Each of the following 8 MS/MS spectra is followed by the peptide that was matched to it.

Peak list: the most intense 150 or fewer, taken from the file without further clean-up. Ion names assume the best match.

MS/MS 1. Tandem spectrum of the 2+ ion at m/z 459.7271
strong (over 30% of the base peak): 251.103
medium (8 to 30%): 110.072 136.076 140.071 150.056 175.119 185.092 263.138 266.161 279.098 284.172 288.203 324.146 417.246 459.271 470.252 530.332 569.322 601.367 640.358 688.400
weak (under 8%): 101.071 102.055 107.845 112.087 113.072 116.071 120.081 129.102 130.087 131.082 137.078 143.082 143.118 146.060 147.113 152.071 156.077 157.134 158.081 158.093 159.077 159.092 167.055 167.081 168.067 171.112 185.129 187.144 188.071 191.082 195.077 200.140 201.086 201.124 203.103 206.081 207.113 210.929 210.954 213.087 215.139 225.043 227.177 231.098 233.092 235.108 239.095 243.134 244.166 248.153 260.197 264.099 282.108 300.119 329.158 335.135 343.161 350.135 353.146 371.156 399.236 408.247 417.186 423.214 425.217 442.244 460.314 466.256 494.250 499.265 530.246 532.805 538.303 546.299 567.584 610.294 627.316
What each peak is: 147.113 y1, 284.172 y2, 470.252 y3, 569.322 y4, 640.358 y5, 279.098 b2, 350.135 b3, 129.102 y1-H2O, 130.087 y1-NH3, 266.161 y2-H2O, 251.103 a2, 423.214 int(VWH), 494.250 int(AVWH), 110.072 imm(H), 136.076 imm(Y), 159.092 imm(W), 137.078 imm(Y) isotope
Shortlist: {"DYAVWHK": "confident"}
Mods: none
Taxon: Bacillus subtilis
Residues whose order the peaks leave open: D1-Y2

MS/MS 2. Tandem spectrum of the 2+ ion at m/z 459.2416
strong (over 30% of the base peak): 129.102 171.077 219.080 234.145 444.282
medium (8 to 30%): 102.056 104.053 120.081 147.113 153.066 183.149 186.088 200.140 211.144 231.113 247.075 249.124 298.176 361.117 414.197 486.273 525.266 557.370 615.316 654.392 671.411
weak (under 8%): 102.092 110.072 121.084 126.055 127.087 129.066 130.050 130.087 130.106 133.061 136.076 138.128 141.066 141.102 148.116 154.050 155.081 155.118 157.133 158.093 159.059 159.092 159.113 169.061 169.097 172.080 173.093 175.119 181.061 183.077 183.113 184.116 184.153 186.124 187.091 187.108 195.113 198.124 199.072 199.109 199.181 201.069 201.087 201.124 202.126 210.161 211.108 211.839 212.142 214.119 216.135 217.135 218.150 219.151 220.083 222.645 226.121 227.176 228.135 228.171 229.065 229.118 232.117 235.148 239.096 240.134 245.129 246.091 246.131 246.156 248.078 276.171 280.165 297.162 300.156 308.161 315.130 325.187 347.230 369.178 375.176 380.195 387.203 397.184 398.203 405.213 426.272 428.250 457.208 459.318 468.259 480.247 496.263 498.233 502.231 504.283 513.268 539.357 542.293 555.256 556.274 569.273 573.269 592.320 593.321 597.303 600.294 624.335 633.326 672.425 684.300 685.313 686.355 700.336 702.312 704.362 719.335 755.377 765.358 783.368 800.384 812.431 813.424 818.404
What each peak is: 147.113 y1, 234.145 y2, 347.230 y3, 444.282 y4, 222.645 y4^2, 557.370 y5, 671.411 y6, 247.075 b2, 361.117 b3, 129.102 y1-H2O, 130.087 y1-NH3, 216.135 y2-H2O, 426.272 y4-H2O, 539.357 y5-H2O, 229.065 b2-H2O, 219.080 a2, 280.165 int(PLS-H2O), 298.176 int(PLS), 325.187 int(NLP), 104.053 imm(M), 130.106 y1-H2O isotope, 148.116 y1 isotope, 220.083 a2 isotope, 235.148 y2 isotope, 248.078 b2 isotope
Shortlist: {"DMNLPLSK": "confident"}
Mods: none
Taxon: Bacillus subtilis
Residues whose order the peaks leave open: D1-M2

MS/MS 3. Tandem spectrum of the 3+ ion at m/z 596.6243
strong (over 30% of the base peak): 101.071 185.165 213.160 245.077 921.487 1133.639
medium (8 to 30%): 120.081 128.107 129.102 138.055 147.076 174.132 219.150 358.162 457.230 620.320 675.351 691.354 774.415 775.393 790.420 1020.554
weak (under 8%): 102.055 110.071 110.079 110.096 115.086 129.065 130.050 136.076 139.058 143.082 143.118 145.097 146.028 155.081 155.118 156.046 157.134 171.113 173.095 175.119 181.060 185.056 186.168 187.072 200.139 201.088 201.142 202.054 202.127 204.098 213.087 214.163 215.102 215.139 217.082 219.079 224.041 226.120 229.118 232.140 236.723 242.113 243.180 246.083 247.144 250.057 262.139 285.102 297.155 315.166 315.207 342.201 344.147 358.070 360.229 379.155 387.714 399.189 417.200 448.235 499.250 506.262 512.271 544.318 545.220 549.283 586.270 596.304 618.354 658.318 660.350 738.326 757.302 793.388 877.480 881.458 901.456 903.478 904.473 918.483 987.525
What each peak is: 175.119 y1, 448.235 y3, 549.283 y4, 620.320 y5, 691.354 y6, 790.420 y7, 918.483 y8, 545.220 b4, 757.302 b6, 379.155 b6^2, 901.456 y8-NH3, 101.071 imm(Q), 110.071 imm(H)
Shortlist: {"IM[+15.9949]HM[+15.9949]PDLQVAATC[+71.0371]VR": "probable"}
Taxon: Bacillus subtilis

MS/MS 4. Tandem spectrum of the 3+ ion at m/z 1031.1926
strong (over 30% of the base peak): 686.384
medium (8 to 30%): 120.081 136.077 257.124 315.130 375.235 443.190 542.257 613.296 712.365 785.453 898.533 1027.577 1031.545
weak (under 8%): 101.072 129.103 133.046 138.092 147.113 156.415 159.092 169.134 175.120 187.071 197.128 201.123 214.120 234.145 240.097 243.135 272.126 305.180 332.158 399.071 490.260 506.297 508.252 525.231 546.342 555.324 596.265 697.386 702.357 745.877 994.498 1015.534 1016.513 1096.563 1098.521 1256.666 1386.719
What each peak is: 175.120 y1, 375.235 y3, 490.260 y4, 686.384 y6, 785.453 y7, 898.533 y8, 1027.577 y9, 1386.719 y12, 187.071 b2, 315.130 b3, 443.190 b4, 542.257 b5, 613.296 b6, 712.365 b7, 1096.563 b11, 525.231 b5-NH3, 596.265 b6-NH3, 169.134 int(VP-CO), 197.128 int(VP), 201.123 int(IS), 243.135 int(IE), 257.124 int(QQ), 272.126 int(VDG), 101.072 imm(Q), 120.081 imm(F)
Shortlist: {"DAQQVAVVDGLISDFFMDIELVPVDTVR": "confident"}
Mods: none
Taxon: Bacillus subtilis
Residues whose order the peaks leave open: D1-A2, V8-L11, I12-F16, M17-I19, P23-V24, T26-V27

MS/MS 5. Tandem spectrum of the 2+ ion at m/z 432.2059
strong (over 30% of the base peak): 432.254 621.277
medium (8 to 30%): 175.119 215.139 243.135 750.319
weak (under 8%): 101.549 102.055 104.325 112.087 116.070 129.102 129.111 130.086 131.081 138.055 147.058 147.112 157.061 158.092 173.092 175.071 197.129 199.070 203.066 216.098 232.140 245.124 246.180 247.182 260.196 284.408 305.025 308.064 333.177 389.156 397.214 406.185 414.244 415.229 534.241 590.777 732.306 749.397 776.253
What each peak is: 175.119 y1, 232.140 y2, 406.185 y3, 534.241 y4, 621.277 y5, 750.319 y6, 243.135 b2, 158.092 y1-NH3, 389.156 y3-NH3, 732.306 y6-H2O, 215.139 a2, 216.098 int(SQ), 102.055 imm(E), 112.087 imm(R-NH3)
Shortlist: {"IESQC[+71.0371]GR": "probable"}
Taxon: Bacillus subtilis

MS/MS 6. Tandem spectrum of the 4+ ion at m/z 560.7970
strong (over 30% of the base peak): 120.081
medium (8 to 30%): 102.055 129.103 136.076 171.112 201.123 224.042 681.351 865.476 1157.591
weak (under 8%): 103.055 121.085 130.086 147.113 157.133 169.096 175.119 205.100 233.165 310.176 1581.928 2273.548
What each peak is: 147.113 y1, 310.176 y2, 681.351 y6, 865.476 y8, 1157.591 b10, 129.103 y1-H2O, 130.086 y1-NH3, 171.112 int(GL), 201.123 int(SL), 102.055 imm(E), 120.081 imm(F), 136.076 imm(Y), 121.085 imm(F) isotope
Shortlist: {"RRGESLSIEEFAALSNGLYK": "probable"}
Mods: none
Taxon: Bacillus subtilis
Residues whose order the peaks leave open: R1-E10, F11-A12, A13-L14, S15-L18

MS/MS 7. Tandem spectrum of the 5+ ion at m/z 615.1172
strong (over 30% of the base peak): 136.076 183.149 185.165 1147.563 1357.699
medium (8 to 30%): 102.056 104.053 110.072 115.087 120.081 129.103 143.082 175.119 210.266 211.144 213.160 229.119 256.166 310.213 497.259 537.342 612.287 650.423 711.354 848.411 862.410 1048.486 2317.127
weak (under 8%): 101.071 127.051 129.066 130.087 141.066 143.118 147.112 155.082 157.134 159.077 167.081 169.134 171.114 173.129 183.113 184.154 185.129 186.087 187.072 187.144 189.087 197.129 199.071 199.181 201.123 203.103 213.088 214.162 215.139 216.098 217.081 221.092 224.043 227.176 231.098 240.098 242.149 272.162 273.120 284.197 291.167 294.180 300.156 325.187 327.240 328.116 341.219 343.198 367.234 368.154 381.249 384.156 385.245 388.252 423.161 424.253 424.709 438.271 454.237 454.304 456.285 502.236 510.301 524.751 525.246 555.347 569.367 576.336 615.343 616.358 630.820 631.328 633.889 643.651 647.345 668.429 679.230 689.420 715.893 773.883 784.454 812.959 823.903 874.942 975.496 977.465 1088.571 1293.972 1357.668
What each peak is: 175.119 y1, 497.259 y4, 612.287 y5, 711.354 y6, 848.411 y7, 424.709 y7^2, 977.465 y8, 1048.486 y9, 524.751 y9^2, 1147.563 y10, 630.820 y11^2, 1357.699 y12, 823.903 y15^2, 213.160 b2, 284.197 b3, 341.219 b4, 454.304 b5, 555.347 b6, 668.429 b7, 1357.668 y25-NH3^2, 537.342 b6-H2O, 650.423 b7-H2O, 185.165 a2, 129.066 int(AG), 141.066 int(TG-H2O), 143.118 int(GL-CO), 157.134 int(LA-CO), 159.077 int(TG), 171.114 int(GL), 183.149 int(PI-CO), 185.129 int(LA), 186.087 int(QG), 187.144 int(LT-CO), 189.087 int(DT-CO), 197.129 int(LT-H2O), 199.071 int(DT-H2O), 199.181 int(LL-CO), 201.123 int(LD-CO), 203.103 int(TE-CO), 211.144 int(PI), 213.088 int(TE-H2O), 215.139 int(LT), 216.098 int(NT), 217.081 int(DT), 227.176 int(LL), 229.119 int(LD), 231.098 int(TE), 242.149 int(LAG), 272.162 int(GLT), 273.120 int(GNT), 300.156 int(VAE), 310.213 int(PIV), 343.198 int(AGLT), 381.249 int(PIVA), 385.245 int(GLTL), 101.071 imm(Q), 102.056 imm(E), 104.053 imm(M), 110.072 imm(H), 184.154 int(PI-CO) isotope, 214.162 b2 isotope
Shortlist: {"VLAGLTLLDTEQGNTGMPIVAEHVDGHQR": "confident"}
Mods: none
Residues whose order the peaks leave open: V1-L2, L8-N14, T15-M17, G26-Q28

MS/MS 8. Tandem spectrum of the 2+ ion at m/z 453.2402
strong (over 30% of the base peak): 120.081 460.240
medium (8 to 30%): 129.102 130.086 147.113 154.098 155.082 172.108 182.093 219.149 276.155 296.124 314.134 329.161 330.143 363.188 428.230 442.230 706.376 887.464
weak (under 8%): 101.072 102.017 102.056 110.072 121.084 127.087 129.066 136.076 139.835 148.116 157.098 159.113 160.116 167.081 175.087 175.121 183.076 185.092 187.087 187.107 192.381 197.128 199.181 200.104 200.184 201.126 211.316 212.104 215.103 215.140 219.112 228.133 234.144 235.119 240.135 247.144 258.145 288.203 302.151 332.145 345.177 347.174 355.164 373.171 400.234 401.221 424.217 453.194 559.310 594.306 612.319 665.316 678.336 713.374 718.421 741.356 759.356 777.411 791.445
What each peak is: 147.113 y1, 276.155 y2, 363.188 y3, 460.240 y4, 559.310 y5, 706.376 y6, 777.411 y7, 200.104 b2, 347.174 b3, 129.102 y1-H2O, 130.086 y1-NH3, 258.145 y2-H2O, 345.177 y3-H2O, 442.230 y4-H2O, 182.093 b2-H2O, 183.076 b2-NH3, 329.161 b3-H2O, 330.143 b3-NH3, 428.230 b4-H2O, 612.319 b6-H2O, 741.356 b7-H2O, 101.072 a1, 172.108 a2, 157.098 int(PS-CO), 167.081 int(PS-H2O), 185.092 int(PS), 197.128 int(VP), 219.112 int(AF), 219.149 int(FV-CO), 247.144 int(FV), 296.124 int(PSE-H2O), 314.134 int(PSE), 102.056 imm(E), 120.081 imm(F), 121.084 imm(F) isotope, 148.116 y1 isotope
Shortlist: {"QAFVPSEK": "confident"}
Mods: none
Taxon: Bacillus subtilis
Residues whose order the peaks leave open: none

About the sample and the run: The sample is from Bacillus subtilis subsp. subtilis str. 168. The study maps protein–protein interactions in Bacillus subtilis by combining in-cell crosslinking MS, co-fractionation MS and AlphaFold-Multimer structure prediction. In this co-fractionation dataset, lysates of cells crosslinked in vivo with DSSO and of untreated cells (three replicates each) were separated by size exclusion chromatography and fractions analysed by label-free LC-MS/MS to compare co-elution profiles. Proteolysis: trypsin. Instrument for these spectra: Q Exactive.